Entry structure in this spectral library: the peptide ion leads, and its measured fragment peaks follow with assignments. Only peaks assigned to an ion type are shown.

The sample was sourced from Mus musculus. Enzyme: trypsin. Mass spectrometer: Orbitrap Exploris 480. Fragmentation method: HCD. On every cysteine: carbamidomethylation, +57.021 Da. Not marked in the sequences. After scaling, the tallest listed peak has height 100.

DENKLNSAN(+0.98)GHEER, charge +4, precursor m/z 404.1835
110.071 100 immonium H
112.087 5 immonium R-17
129.114 5 immonium R
158.092 5 y(1)-17
175.119 29 y(1)
217.082 32 a(2)
285.635 14 y(4)(2+)
304.162 8 y(2)
310.113 6 internal-N(+0.98)GH
314.144 16 y(5)(2+)
371.659 30 y(6)(2+)
407.183 6 y(7)(2+)
433.203 12 y(3)
441.680 6 y(8)-18(2+)
499.199 11 y(9)-17(2+)
500.242 14 y(13)(3+)
570.260 8 y(4)
583.273 10 b(5)-17
627.287 14 y(5)
742.312 24 y(6)
813.339 5 y(7)
Confidence in the match: 0.99

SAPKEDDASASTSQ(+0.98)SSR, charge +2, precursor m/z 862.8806
226.155 32 internal-PK
349.185 6 y(3)
355.199 6 internal-PKE
470.223 5 internal-PKED
513.269 5 b(5)
565.257 3 y(5)
585.252 9 internal-PKEDD
628.287 3 b(6)
656.287 8 internal-PKEDDA
666.300 4 y(6)
726.309 4 y(14)-18(2+)
735.324 14 y(14)(2+)
743.317 4 b(7)
753.341 12 y(7)
774.844 9 y(15)-18(2+)
783.845 100 y(15)(2+)
814.367 4 b(8)
819.361 4 y(16)(2+)
824.374 11 y(8)
853.880 5 prec-18(2+)
911.404 19 y(9)
982.447 20 y(10)
1097.462 17 y(11)
1212.493 24 y(12)
1323.550 4 y(13)-18
1324.525 3 y(13)-17
1341.542 36 y(13)
1469.637 7 y(14)
Confidence in the match: 0.98